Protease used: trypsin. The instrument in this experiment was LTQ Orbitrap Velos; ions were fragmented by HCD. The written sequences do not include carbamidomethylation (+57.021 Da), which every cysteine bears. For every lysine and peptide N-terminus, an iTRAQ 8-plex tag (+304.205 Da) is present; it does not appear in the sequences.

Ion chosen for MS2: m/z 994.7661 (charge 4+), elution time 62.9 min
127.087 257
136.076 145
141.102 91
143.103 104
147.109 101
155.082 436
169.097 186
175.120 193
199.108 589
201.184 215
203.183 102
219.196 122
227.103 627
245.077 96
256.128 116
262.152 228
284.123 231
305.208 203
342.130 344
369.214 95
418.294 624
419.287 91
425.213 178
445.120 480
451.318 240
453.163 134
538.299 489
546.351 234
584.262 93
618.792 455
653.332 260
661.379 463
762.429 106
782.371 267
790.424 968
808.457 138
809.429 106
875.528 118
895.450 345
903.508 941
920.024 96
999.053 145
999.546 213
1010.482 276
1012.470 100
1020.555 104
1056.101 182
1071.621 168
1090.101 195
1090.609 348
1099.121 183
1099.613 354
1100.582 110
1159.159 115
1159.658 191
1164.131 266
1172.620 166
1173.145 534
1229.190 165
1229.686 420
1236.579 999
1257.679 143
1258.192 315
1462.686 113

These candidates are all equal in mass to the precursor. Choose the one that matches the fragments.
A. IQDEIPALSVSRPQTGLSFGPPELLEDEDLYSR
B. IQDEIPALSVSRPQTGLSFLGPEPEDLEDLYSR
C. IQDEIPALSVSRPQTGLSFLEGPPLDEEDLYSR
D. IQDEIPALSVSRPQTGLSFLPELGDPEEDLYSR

Selected: B, IQDEIPALSVSRPQTGLSFLGPEPEDLEDLYSR.

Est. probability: 0.99
Fragment ions: 175.120 (y1) | 262.152 (y2) | 425.213 (y3) | 538.299 (y4) | 653.332 (y5) | 782.371 (y6) | 895.450 (y7) | 1010.482 (y8) | 1236.579 (y10) | 618.792 (y10++) | 1462.686 (y12) | 418.294 (b1) | 546.351 (b2) | 661.379 (b3) | 790.424 (b4) | 903.508 (b5) | 1071.621 (b7) | 920.024 (b14++) | 999.053 (b16++) | 1099.121 (b18++) | 1172.620 (b19++) | 1229.190 (b20++) | 1257.679 (b21++) | 1090.101 (b18-H2O++) | 1090.609 (b18-NH3++) | 1164.131 (b19-NH3++) | 762.429 (a4) | 127.087 (internal GP-CO) | 141.102 (internal PA-CO) | 155.082 (internal GP) | 169.097 (internal PA) | 199.108 (internal PE-CO) | 227.103 (internal PE) | 245.077 (internal DE) | 284.123 (internal GPE) | 342.130 (internal PED) | 369.214 (internal PALS) | 584.262 (internal PEDLE) | 136.076 (immonium Y) | 305.208 (tag ion) | 999.546 (b16++ M+1) | 1099.613 (b18++ M+1) | 1229.686 (b20++ M+1) | 1258.192 (b21++ M+1)